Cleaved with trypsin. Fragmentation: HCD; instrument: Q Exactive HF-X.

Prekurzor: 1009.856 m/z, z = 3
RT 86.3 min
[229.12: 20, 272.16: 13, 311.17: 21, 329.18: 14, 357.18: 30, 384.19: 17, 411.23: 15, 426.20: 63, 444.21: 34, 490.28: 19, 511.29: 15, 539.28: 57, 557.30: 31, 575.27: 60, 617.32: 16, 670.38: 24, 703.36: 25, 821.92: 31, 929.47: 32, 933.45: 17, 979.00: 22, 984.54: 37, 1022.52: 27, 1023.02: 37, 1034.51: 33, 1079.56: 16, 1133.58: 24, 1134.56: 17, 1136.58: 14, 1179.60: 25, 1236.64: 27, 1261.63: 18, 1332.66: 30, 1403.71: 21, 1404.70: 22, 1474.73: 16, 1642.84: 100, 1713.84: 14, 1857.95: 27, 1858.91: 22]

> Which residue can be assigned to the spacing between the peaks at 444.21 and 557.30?
That is a gap of 113.09, so it matches leucine or isoleucine (L/I) (residue mass 113.08).

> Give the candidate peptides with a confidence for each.
* DIQSLLSNLSVGSAPAAAAQVTTEKPSEDK: 0.99

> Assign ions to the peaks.
b2 at 229.12; int. APAA at 311.17; a3 at 329.18; b3 at 357.18; b4-H2O at 426.20; b4 at 444.21; b5-H2O at 539.28; b5 at 557.30; y5 at 575.27; b6 at 670.38; y6 at 703.36; y16++ at 821.92; y19++ at 929.47; y8 at 933.45; y20++ at 979.00; b9 at 984.54; y21++ at 1022.52; y21++ isotope at 1023.02; y9 at 1034.51; y10 at 1133.58; y24++ at 1179.60; y11 at 1261.63; y12 at 1332.66; y13 at 1403.71; y13 isotope at 1404.70; y14 at 1474.73; y16 at 1642.84; y19 at 1857.95

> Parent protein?
60S acidic ribosomal protein P1, putative (PF3D7_1103100, Q8IIX0), residues 65 to 94.

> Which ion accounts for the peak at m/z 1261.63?
It is y11 at m/z 1261.63: the last 11 residues (QVTTEKPSEDK), charge 1+.

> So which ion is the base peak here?
The peak at m/z 1642.84 belongs to y16, i.e. the last 16 residues (PAAAAQVTTEKPSEDK), charge 1+.